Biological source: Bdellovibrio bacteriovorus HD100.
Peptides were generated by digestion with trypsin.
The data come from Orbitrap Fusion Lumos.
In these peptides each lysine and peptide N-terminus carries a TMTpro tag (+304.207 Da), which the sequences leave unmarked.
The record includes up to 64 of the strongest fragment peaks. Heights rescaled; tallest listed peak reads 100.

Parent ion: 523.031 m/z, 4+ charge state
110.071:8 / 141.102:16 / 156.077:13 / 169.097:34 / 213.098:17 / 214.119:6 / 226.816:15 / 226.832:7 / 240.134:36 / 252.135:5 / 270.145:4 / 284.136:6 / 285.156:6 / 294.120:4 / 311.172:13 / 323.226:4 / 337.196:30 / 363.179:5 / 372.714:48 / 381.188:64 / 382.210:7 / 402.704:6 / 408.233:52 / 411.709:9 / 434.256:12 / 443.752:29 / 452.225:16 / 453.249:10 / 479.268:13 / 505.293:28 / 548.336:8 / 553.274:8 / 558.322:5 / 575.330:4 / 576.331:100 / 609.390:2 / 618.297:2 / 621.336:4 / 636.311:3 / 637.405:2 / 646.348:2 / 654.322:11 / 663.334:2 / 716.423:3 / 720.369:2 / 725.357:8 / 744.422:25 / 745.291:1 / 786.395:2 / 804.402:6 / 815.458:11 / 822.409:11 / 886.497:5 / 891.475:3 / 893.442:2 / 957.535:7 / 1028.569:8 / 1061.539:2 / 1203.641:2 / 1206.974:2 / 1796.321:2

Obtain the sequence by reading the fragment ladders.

Neutral precursor mass: 2088.095 Da, from m/z 523.031 at charge 4+.

y ladder, starting at 19.018 for water plus a proton, read from the C-terminus:
y1 156.077: +137.059 = H
y2 213.098: +57.021 = G
y3 284.136: +71.038 = A
y4 381.188: +97.052 = P
y5 452.225: +71.037 = A
y6 553.274: +101.049 = T
y7 654.322: +101.048 = T
y8 725.357: +71.035 = A
y9 822.409: +97.052 = P
y10 893.442: +71.033 = A
y12 1061.539: +168.097 = a mass that would fit A + P
Step from the final y ion to the whole peptide (MH+): 1027.56 = an unresolved gap

The b ions, taken from the N-terminus, build up from a proton (1.007):
b1 434.256: +433.249 = E with the terminal +304.21
b2 505.293: +71.037 = A
b3 576.331: +71.038 = A
b5 744.422: +168.091 = a mass that would fit A + P
b6 815.458: +71.036 = A
b7 886.497: +71.039 = A
b8 957.535: +71.038 = A
b9 1028.569: +71.034 = A

What the steps support is EAA[gap 168.091]AAAA[gap 168.097]APATTAPAGH; they leave the rest open.

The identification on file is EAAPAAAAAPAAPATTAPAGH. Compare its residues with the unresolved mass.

PA accounts for the 168.091 gap (calc. 168.090).
PA accounts for the 168.097 gap (calc. 168.090).
Calculated mass 2088.092 Da; observed 2088.095 Da.

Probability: 99%
What each peak is: y1 = 156.077; y2 = 213.098; y3 = 284.136; y4 = 381.188; y5 = 452.225; y6 = 553.274; y7 = 654.322; y8 = 725.357; y8²⁺ = 363.179; y9 = 822.409; y9²⁺ = 411.709; y10 = 893.442; y12 = 1061.539; b1 = 434.256; b2 = 505.293; b3 = 576.331; b5 = 744.422; b6 = 815.458; b7 = 886.497; b8 = 957.535; b9 = 1028.569; y7-H2O = 636.311; y9-H2O = 804.402; y9-H2O²⁺ = 402.704; b3-H2O = 558.322; a3 = 548.336; a5 = 716.423; int. AP-CO = 141.102; int. AP = 169.097; int. AAA = 214.119; int. AAP = 240.134; int. PAT-H2O = 252.135; int. PAT = 270.145; int. AAAA = 285.156; int. AAPA = 311.172; int. PAAAA = 382.210; int. PAAAAA = 453.249; Imm-H = 110.071